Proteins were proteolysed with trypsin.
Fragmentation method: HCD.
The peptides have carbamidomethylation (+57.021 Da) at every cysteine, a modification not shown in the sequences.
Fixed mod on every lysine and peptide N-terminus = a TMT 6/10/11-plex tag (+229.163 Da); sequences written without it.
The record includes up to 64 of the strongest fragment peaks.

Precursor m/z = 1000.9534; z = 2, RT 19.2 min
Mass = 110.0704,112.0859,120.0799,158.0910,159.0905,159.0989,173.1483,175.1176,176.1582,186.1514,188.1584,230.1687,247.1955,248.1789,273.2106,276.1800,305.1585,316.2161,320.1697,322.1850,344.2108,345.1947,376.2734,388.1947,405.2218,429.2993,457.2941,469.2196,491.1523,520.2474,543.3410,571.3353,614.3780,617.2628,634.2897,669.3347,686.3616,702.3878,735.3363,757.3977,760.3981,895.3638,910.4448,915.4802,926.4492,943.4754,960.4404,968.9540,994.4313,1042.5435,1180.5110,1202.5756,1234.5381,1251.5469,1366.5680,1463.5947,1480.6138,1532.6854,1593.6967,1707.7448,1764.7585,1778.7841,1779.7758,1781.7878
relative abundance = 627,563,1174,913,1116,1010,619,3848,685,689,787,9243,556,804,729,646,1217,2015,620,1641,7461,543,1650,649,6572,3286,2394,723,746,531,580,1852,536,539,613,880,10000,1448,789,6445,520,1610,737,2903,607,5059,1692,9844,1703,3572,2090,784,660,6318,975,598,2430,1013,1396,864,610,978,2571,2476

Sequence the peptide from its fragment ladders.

The neutral mass is 1999.892 Da for the 2+ precursor at m/z 1000.9534.

y series from the C-terminal end, starting value H2O + H+ (19.018):
y1 175.1176: +156.0998 = R
y2 322.1850: +147.0674 = F
y3 469.2196: +147.0346 = M(+15.99)
The whole peptide (MH+) lies 1531.68 above the last y ion, matching a gap, not read here

With a proton (1.007) as the starting point, the b ladder from the N-terminus reads:
b1 344.2108: +343.2035 = N with the terminal +229.16
b2 457.2941: +113.0833 = L/I
b3 571.3353: +114.0412 = N
b4 686.3616: +115.0263 = D
b5 757.3977: +71.0361 = A
b6 943.4754: +186.0777 = W
b7 1042.5435: +99.0681 = V
b8 1202.5756: +160.0321 = C(+57.02)
b 1532.6854: +330.1098 = a gap, not read here
The last b ion falls 450.20 short of MH+ minus water, which corresponds to a gap, not read here

Putting the steps together: NLNDAWVC<gap 330.1098>M[Oxidation]FR. This is not a full sequence. Each L may be isoleucine.

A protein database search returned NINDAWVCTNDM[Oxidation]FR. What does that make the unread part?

330.1098: TND, 330.118 by calculation
Calculated mass 1999.908 Da; observed 1999.892 Da.

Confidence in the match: secure, 99%
Fragment assignments: imm. R-NH3 112.0859; imm. F 120.0799; y1-NH3 158.0910; imm. W 159.0905; y1 175.1176; intact tag 230.1687; y2-NH3 305.1585; a1 316.2161; y2 322.1850; b1 344.2108; y3-CH4SO 405.2218; a2 429.2993; b2 457.2941; y3 469.2196; CTND internal 491.1523; y4-CH4SO 520.2474; a3 543.3410; b3 571.3353; y5-CH4SO 634.2897; b4-NH3 669.3347; b4 686.3616; y6-CH4SO 735.3363; b5 757.3977; y7-CH4SO 895.3638; a6 915.4802; b6-NH3 926.4492; b6 943.4754; precursor-CH4SO++ 968.9540; y8-CH4SO 994.4313; b7 1042.5435; y9-CH4SO 1180.5110; b8 1202.5756; y10-CH4SO 1251.5469; y11-CH4SO 1366.5680; y12-CH4SO 1480.6138; b11 1532.6854; y13-CH4SO 1593.6967